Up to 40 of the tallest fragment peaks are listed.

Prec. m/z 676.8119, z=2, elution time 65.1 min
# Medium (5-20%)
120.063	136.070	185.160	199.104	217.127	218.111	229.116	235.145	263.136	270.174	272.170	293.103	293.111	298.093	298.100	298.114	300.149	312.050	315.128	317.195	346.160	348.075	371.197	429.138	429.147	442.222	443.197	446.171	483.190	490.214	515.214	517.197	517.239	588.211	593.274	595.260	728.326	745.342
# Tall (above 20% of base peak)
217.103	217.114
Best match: ANEMAEVVYEPT
ID confidence: confident
PTMs: none; Molecular formula: C58H89N13O22S; Calculated mass: 1351.5966 Da; Mass error: +9.4 ppm; Intensity explained: 39%; Observed mass: 1351.609 Da; Order taken from the database: A1-E3, E6-Y9
Ion assignments:
ion	m/z
y1	120.063
y2-H2O	199.104
y2	217.114
b3-NH3	298.100
AEV internal	300.149
b3	315.128
y3	346.160
b4-NH3	429.147
b4	446.171
b5	517.197

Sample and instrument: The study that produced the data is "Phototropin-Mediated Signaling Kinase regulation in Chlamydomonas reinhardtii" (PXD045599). The sample was obtained from Chlamydomonas reinhardtii. The enzyme used for digestion was trypsin. Instrument used: TripleTOF 5600.